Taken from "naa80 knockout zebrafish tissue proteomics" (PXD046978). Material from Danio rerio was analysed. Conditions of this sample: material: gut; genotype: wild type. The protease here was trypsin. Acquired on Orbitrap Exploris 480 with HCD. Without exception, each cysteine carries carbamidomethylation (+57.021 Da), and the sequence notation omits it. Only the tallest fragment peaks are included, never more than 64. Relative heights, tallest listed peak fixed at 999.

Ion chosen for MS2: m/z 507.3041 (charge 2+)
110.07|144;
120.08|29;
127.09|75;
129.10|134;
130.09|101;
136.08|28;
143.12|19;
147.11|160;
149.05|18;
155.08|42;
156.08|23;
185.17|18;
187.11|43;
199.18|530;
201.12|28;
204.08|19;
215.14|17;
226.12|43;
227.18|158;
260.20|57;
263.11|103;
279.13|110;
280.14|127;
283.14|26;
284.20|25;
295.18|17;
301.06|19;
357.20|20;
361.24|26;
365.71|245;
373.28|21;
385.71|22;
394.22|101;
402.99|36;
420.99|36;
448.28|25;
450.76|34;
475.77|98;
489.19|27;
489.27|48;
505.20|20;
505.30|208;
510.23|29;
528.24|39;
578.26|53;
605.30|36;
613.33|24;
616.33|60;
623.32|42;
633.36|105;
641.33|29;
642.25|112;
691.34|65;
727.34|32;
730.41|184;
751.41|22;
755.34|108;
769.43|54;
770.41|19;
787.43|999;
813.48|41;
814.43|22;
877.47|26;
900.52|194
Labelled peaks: 147.11 [y1 +K]; 260.20 [y2 +I]; 361.24 [y3 +T]; 448.28 [y4 +S]; 505.30 [y5 +G]; 633.36 [y6 +Q]; 730.41 [y7 +P]; 365.71 [y7++]; 787.43 [y8 +G]; 394.22 [y8++]; 900.52 [y9 +L]; 450.76 [y9++]; 227.18 [b2 +IL]; 284.20 [b3 +G]; 129.10 [y1-H2O]; 130.09 [y1-NH3]; 616.33 [y6-NH3]; 357.20 [y7-NH3++]; 769.43 [y8-H2O]; 770.41 [y8-NH3]; 385.71 [y8-NH3++]; 199.18 [a2]; 127.09 [GP-CO internal]; 155.08 [GP internal]; 215.14 [TI internal]; 226.12 [PQ internal]; 283.14 [GPQ internal]
Call: ILGPQGSTIK - very strong, 99%
Molecular formula: C45H80N12O14; Theoretical neutral mass: 1012.5917 Da; Precursor error: +1.9 ppm; Protein: KH domain-containing, RNA-binding, signal transduction-associated protein 1 (khdrbs1a, Q6NW56); Protein positions: 89-98; Protein's organism: Danio rerio; Residues whose order the peaks leave open: none